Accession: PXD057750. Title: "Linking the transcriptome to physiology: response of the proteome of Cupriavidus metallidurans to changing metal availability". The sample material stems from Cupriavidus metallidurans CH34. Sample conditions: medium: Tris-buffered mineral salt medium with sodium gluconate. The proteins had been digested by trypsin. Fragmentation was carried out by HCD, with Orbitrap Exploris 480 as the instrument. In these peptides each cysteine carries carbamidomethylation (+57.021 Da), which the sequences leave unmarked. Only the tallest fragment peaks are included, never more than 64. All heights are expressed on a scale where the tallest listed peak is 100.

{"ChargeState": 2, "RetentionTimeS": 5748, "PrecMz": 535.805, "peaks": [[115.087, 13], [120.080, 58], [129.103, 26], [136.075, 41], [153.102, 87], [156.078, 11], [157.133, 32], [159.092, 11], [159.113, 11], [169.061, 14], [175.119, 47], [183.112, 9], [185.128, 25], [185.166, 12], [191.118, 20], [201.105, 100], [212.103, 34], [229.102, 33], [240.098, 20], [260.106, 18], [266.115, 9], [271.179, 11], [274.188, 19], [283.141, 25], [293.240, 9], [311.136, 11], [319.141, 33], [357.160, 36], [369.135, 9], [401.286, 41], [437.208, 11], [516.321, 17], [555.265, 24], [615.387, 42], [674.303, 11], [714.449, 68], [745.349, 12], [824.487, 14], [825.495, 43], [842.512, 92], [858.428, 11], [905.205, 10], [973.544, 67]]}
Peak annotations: 175.119 = y1; 201.105 = a2; 229.102 = b2; 260.106 = int MQ; 271.179 = y2-NH3; 357.160 = b3; 401.286 = y3; 516.321 = y4; 615.387 = y5; 714.449 = y6; 824.487 = y7-H2O; 825.495 = y7-NH3; 842.512 = y7; 973.544 = y8
Best match: PMQVVDLLR
Reliability: firm, 99%
Alternative assignments: none
PTMs: none | Theoretical neutral mass: 1069.5954 Da | Matched intensity: 50% | Bonds covered: 7 of 8 | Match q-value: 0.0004 | Source protein: Beta-lactamase family protein (Rmet_5786, Q1LB31) | Protein positions: 127-135 | Residues the ladder does not order: none